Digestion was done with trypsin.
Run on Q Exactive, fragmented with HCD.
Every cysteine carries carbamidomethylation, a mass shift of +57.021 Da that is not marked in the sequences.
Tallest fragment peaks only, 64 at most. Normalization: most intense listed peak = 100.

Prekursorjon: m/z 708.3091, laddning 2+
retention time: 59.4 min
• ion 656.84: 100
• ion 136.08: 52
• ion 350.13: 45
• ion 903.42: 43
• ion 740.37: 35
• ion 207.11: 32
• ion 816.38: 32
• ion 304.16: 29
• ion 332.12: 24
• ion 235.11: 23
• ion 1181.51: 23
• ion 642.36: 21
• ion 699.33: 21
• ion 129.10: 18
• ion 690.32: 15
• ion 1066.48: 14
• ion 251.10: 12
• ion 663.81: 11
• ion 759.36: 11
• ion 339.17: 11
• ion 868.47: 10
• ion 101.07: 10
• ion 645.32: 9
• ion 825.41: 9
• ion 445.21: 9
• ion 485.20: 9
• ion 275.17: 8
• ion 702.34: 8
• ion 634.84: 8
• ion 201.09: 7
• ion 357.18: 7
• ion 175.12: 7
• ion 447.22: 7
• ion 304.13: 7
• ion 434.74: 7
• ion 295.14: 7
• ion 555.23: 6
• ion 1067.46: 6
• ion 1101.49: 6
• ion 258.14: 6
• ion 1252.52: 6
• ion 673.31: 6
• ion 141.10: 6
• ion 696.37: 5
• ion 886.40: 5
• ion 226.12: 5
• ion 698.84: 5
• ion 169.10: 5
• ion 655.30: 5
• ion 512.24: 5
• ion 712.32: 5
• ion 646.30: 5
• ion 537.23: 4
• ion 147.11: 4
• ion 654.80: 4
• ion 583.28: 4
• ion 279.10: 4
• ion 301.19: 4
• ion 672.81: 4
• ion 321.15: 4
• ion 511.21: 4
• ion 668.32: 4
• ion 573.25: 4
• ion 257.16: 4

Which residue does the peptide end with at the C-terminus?
Lysine, written K.

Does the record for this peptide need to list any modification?
None to report.

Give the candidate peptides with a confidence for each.
YADYSGGGPTGDQK (0.99)

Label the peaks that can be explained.
immonium Q 101.07; y1-H2O 129.10; immonium Y 136.08; y1 147.11; a2 207.11; b2 235.11; YS internal 251.10; y2-H2O 257.16; y2-NH3 258.14; y2 275.17; DY internal 279.10; b3-H2O 332.12; b3 350.13; y4 447.22; y6 645.32; y7 702.34; y8 759.36; y9 816.38; y10-NH3 886.40; y10 903.42; y11 1066.48; y12 1181.51

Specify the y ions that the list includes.
y1, y2, y4, y6, y7, y8, y9, y10, y11 and y12.